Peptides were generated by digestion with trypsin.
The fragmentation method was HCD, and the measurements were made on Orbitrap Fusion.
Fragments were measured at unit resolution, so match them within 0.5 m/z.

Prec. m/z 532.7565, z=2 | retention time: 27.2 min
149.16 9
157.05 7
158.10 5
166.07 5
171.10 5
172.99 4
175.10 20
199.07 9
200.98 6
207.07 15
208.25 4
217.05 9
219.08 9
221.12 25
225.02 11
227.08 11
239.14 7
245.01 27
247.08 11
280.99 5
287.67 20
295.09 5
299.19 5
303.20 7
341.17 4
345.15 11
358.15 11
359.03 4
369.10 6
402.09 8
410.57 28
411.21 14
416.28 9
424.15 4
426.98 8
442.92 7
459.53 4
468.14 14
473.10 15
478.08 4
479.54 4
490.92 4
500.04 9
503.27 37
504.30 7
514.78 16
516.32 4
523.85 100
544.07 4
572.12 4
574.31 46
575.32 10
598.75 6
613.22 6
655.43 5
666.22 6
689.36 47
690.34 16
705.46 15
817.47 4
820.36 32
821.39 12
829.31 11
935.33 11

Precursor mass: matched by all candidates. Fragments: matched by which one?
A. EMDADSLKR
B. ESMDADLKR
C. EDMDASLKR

C
For the b and y ions, the match counts are 8 for A, 7 for B and 14 for C.

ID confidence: very high, 99%
Assigned peaks: 523.85: prec-H2O++, 689.36: y6+, 574.31: y5+, 503.27: y4+, 820.36: y7+, 410.57: y7++, 245.01: b2+, 175.10: y1+, 287.67: y5++, 690.34: y6+ 13C, 473.10: b4-H2O+, 468.14: y8++, 821.39: y7+ 13C, 227.08: b2-H2O+, 935.33: y8+, 358.15: b3-H2O+, 345.15: y6++, 575.32: y5+ 13C, 416.28: y3+, 217.05: a2+, 157.05: y1-H2O+, 303.20: y2+, 504.30: y4+ 13C, 544.07: b5-H2O+